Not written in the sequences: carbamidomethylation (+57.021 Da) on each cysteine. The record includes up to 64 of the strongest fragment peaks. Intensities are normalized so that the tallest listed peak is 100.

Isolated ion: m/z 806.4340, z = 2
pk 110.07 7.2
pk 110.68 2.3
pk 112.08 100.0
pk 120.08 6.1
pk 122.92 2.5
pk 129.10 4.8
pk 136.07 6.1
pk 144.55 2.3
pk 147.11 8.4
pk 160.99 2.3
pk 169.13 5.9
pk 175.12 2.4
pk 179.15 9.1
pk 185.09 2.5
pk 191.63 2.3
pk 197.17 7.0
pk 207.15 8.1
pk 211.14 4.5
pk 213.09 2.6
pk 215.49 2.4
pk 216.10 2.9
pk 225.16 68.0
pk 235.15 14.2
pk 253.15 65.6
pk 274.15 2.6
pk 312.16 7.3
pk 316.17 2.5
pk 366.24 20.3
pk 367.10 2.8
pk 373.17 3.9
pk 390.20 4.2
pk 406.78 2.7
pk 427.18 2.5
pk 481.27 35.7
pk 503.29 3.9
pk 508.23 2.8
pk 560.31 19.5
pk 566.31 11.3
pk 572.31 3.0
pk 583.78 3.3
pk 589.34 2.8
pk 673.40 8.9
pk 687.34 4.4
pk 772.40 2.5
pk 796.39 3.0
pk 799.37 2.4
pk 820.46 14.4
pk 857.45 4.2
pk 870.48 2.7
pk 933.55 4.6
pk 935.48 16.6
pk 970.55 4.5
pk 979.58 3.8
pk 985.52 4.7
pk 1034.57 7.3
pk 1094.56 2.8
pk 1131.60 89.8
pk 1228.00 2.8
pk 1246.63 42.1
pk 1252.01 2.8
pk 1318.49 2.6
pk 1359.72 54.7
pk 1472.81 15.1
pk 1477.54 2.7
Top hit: (+42.01)-PILDPVDFLGLQDK 99%
Mods: acetylation on the N-terminus; Elemental formula: C75H118N16O23; Precursor error: -1.3 ppm; Cleavages seen: 12 of 13; Protein: NADPH:adrenodoxin oxidoreductase, mitochondrial (FDXR, P22570); Location: 252-265; Protein's organism: Homo sapiens; Precursor neutral mass: 1610.853 Da
Fragment ions: y1+ 147.11; y3+ 390.20; y4+ 503.29; y5+ 560.31; y6+ 673.40; y7+ 820.46; y8+ 935.48; y9+ 1034.57; y10+ 1131.60; y10++ 566.31; y11+ 1246.63; y12+ 1359.72; y13+ 1472.81; b2+ 253.15; b3+ 366.24; b4+ 481.27; y1-H2O+ 129.10; y3-NH3+ 373.17; b2-H2O+ 235.15; a1+ 112.08; a2+ 225.16; internal-DP-CO 185.09; internal-DP 213.09; internal-DPV 312.16; internal-PVDFL 572.31; immonium F 120.08

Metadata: The biological material was derived from Homo sapiens. The proteins were cleaved with trypsin. Fragmentation: HCD.